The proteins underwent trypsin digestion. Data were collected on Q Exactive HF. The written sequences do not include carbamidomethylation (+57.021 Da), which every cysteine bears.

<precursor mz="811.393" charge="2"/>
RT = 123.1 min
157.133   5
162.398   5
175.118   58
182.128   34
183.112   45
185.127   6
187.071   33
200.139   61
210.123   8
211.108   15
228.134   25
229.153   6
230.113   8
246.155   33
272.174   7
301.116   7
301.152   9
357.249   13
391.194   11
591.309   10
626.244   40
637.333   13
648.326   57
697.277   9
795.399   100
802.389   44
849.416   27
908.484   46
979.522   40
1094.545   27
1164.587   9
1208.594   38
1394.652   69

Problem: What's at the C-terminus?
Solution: The residue is arginine (R).

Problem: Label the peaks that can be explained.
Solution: 157.133 is int(AI-CO), 175.118 is y1, 185.127 is int(AI), 187.071 is int(GE), 200.139 is a2, 210.123 is b2-H2O, 211.108 is b2-NH3, 228.134 is b2, 301.116 is int(GEN), 391.194 is y3, 591.309 is y5, 626.244 is b6-NH3, 648.326 is y6, 697.277 is b7-NH3, 795.399 is y7, 802.389 is parent-H2O^2+, 908.484 is y8, 979.522 is y9, 1094.545 is y10, 1208.594 is y11, 1394.652 is y13

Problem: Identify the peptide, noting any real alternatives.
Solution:
- QVGENDAIFGTVTDR (secure)

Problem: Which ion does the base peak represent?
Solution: The ion y7 accounts for m/z 795.399: the last 7 residues (FGTVTDR), charge 1+.

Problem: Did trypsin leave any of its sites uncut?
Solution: It has none.